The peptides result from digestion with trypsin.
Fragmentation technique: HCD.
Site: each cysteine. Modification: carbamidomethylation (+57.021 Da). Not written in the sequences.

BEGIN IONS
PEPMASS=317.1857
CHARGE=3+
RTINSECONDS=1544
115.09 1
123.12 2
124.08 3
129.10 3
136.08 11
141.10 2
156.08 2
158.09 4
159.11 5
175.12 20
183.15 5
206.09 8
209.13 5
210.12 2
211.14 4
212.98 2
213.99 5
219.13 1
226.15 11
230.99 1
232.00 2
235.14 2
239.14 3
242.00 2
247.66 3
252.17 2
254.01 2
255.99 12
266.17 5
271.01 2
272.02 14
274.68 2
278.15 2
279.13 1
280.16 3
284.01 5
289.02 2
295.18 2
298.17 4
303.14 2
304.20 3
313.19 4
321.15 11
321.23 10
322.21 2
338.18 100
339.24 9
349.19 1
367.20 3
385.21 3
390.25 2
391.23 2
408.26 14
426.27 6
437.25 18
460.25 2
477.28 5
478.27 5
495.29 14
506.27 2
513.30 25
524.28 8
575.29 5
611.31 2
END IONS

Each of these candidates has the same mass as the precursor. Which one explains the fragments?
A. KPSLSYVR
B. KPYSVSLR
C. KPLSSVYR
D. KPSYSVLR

Candidate C: KPLSSVYR.

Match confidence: 99%
Annotated peaks: y2 338.18, b5 513.30, y1 175.12, y3 437.25, b4-H2O 408.26, b5-H2O 495.29, b2 226.15, imm(Y) 136.08, y2-NH3 321.15, b3-H2O 321.23, b3 339.24, y4 524.28, b4 426.27, int. PL-CO 183.15, b2-NH3 209.13, int. PL 211.14, y1-NH3 158.09, b6-NH3²⁺ 298.17, int. PLSS 385.21, b3-NH3 322.21, y5 611.31, y4-H2O 506.27, y3²⁺ 219.13